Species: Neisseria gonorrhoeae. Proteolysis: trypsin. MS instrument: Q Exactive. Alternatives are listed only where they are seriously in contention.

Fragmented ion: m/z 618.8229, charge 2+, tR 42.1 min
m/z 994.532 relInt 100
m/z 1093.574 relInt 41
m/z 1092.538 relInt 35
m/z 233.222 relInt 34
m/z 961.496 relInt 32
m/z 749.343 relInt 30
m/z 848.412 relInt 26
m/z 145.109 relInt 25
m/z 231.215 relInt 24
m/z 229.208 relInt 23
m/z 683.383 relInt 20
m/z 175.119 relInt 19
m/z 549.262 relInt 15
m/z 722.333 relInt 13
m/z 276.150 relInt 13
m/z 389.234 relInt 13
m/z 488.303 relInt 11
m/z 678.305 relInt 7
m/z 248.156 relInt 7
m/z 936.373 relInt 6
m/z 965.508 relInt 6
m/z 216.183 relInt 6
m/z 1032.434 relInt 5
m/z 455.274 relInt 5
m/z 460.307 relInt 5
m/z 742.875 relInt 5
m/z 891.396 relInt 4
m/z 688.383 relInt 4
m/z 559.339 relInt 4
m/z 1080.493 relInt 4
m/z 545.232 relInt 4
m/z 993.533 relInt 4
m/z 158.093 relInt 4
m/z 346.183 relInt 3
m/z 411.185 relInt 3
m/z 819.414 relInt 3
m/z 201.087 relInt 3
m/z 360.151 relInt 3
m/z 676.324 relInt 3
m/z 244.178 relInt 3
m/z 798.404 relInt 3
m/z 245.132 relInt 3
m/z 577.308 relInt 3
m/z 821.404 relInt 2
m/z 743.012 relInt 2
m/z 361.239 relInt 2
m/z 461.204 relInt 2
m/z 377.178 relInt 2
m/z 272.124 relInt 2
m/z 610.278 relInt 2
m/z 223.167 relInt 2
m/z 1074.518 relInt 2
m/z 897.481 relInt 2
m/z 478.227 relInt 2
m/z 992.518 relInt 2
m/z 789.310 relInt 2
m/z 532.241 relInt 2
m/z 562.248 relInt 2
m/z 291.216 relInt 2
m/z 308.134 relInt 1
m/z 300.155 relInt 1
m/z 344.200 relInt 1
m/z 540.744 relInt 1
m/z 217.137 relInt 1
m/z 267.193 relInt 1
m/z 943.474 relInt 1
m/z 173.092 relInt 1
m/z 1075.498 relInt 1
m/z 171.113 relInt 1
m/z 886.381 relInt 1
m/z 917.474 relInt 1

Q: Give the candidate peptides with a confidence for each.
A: [+144.1021]-MLVAEATSDR
Assignment confidence: very strong

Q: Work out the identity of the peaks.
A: 145.109: tag ion, 158.093: y1-17, 175.119: y1, 248.156: a1, 272.124: int AEA, 276.150: b1, 300.155: int VAE, 360.151: y3-17, 361.239: a2, 377.178: y3, 389.234: b2, 460.307: a3, 461.204: y4-17, 478.227: y4, 488.303: b3, 532.241: y5-17, 549.262: y5, 559.339: b4, 678.305: y6, 688.383: b5, 749.343: y7, 848.412: y8, 961.496: y9

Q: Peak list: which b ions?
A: b1, b2, b3, b4 and b5.

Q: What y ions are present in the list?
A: y1, y3, y4, y5, y6, y7, y8 and y9.